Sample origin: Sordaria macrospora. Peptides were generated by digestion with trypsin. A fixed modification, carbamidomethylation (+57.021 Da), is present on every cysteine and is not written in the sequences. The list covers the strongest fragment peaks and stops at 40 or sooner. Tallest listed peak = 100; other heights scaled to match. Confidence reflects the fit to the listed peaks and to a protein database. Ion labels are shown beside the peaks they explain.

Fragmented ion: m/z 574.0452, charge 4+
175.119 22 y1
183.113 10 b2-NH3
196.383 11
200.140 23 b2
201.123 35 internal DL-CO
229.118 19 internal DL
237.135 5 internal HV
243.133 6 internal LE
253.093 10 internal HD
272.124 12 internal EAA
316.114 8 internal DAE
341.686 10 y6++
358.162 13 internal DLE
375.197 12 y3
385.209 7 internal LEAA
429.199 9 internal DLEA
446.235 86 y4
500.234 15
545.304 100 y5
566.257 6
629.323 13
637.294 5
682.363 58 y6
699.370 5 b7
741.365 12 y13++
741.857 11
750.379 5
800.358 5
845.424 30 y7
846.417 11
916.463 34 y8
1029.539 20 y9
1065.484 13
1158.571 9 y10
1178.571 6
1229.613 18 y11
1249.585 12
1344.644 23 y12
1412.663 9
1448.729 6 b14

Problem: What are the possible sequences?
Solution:
#1 AKDLEAALHDAELAYHVAAER (0.99)

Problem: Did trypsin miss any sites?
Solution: 1 left uncut: after K2.

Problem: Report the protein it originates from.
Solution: SGT1 protein (SMACR_03192, A0A8S9A196), residues 49 to 69.